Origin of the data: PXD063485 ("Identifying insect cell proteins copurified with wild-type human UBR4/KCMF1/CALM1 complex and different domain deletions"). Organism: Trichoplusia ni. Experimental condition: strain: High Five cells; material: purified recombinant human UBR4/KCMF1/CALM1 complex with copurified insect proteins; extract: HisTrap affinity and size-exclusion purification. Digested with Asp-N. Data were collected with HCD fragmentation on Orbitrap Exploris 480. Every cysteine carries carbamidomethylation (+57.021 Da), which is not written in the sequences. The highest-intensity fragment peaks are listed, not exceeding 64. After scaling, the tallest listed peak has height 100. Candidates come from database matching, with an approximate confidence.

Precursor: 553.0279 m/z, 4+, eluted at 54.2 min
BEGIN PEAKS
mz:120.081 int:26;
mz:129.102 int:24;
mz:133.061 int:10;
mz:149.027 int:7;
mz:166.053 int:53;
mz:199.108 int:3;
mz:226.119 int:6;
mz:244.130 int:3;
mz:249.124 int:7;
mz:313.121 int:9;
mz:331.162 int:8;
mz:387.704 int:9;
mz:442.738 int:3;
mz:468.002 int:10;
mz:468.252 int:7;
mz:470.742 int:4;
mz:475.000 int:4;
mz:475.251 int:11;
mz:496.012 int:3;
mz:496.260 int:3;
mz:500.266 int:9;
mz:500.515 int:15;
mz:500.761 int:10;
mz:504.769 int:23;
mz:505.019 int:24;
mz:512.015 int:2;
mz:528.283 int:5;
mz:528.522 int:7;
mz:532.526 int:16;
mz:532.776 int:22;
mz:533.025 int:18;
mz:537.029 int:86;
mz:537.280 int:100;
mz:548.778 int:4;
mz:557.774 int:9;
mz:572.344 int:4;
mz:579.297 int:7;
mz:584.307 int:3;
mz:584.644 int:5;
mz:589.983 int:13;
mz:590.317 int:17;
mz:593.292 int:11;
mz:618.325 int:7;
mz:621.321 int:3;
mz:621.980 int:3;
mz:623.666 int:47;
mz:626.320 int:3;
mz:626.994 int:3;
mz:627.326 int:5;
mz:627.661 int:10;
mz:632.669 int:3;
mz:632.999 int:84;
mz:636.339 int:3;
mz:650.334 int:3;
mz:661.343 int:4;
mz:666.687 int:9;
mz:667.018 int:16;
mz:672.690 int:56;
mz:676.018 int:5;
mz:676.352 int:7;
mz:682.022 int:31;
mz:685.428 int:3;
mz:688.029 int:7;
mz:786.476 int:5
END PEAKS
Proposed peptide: (+42.01)-ARYGQRPENALKRANEFM(+15.99) [strong, 90%]
Modified residues: acetylation on the N-terminus and oxidation on M18; Elemental formula: C94H149N31O29S; Theoretical neutral mass: 2208.0858 Da; Share of listed intensity explained: 49%; Bond coverage: 6 of 17; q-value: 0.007; Taxon: Trichoplusia ni
Labelled peaks: [(120.081, "Imm-F"), (166.053, "y1"), (249.124, "y2-CH4SO"), (313.121, "y2"), (387.704, "b6++"), (537.029, "prec-CH4SO++++"), (537.280, "prec-CH4SO++++ M+1"), (548.778, "prec-NH3++++"), (557.774, "b9++"), (589.983, "b15+++"), (590.317, "b15+++ M+1"), (593.292, "b10++"), (632.999, "b16+++"), (682.022, "b17+++")]